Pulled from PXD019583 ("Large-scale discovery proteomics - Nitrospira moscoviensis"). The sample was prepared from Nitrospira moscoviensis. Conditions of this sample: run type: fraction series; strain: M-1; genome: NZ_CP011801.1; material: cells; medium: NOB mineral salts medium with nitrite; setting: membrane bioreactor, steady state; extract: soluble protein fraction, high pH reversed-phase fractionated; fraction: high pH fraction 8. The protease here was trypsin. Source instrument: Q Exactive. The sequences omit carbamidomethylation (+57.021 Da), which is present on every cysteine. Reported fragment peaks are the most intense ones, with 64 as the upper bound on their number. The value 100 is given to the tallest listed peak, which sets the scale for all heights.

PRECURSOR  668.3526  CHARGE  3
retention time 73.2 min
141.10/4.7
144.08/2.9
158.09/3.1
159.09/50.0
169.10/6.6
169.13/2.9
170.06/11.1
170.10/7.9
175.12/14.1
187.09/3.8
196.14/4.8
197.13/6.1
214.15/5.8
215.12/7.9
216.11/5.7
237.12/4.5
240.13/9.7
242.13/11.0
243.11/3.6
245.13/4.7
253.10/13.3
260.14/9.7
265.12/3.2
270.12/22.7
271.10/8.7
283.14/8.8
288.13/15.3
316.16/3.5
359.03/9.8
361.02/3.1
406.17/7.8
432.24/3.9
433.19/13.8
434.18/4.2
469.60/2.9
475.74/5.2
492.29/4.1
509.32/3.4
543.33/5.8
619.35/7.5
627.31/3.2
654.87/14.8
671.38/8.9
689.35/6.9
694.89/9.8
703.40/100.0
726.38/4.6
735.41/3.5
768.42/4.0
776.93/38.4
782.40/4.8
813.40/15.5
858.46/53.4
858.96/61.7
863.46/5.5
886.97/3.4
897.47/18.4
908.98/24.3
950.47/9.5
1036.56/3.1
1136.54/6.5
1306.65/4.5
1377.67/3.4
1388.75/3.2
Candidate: WTYFPAALRPEQPLASR (0.99)
Chemical formula: C94H139N25O24
Mass error: -3.2 ppm
Share of listed intensity explained: 71%
Bond coverage: 11 of 16
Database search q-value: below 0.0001
Observed mass: 2002.036 Da
Stretches of unproven order: A7-L8, P10-E11, P13-S16
Ion assignments:
internal PA-CO	141.10
y1-NH3	158.09
Imm-W	159.09
internal PA	169.10
y1	175.12
internal TY-CO	237.12
internal PAA	240.13
y2-NH3	245.13
a2	260.14
internal TY	265.12
b2-H2O	270.12
b2	288.13
y3-NH3	316.16
b3-H2O	433.19
internal PAALR	509.32
y5	543.33
y11^2	619.35
y12^2	654.87
y6	671.38
y13-NH3^2	694.89
y13^2	703.40
y14^2	776.93
y15^2	858.46
y15^2 iso1	858.96
y8	897.47
y16^2	908.98
b8	950.47
y9-NH3	1036.56
y13-NH3	1388.75